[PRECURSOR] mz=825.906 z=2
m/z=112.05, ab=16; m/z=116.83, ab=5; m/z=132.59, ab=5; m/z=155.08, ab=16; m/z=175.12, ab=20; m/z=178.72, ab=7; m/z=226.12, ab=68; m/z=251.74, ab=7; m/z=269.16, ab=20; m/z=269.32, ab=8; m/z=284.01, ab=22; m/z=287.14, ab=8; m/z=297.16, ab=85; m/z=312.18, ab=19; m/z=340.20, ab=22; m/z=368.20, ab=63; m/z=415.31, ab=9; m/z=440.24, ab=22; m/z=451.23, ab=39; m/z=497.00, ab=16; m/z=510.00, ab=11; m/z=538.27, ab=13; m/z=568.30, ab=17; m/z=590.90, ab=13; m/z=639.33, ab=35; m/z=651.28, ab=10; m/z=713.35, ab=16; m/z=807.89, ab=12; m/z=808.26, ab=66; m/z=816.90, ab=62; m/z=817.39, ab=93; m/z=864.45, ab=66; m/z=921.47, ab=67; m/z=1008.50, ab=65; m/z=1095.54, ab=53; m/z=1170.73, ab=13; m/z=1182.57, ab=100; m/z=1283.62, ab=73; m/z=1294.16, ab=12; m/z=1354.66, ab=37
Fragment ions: 155.08 -> b_2, 175.12 -> y_1, 226.12 -> b_3, 269.16 -> a_4, 297.16 -> b_4, 312.18 -> y_2, 340.20 -> a_5, 368.20 -> b_5, 440.24 -> y_3, 451.23 -> b_6-H2O, 538.27 -> b_7-H2O, 568.30 -> y_4, 639.33 -> y_5, 713.35 -> y_14 2+, 816.90 -> prec-H2O 2+, 817.39 -> prec-NH3 2+, 864.45 -> y_7, 921.47 -> y_8, 1008.50 -> y_9, 1095.54 -> y_10, 1182.57 -> y_11, 1283.62 -> y_12, 1354.66 -> y_13
Proposed sequence: PGAAATSSSGPQAQQHR (99%)
Elemental formula: C66H107N25O25
Share of listed intensity explained: 82%
Cleavages seen: 14 of 16
Source protein: 7SK snRNA methylphosphate capping enzyme (MEPCE, Q7L2J0)
Residues: 70-86
Protein's organism: Homo sapiens
Order not shown by the fragments: P1-G2, P11-Q12

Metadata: The sample was prepared from Homo sapiens. Precursor fragmentation: HCD.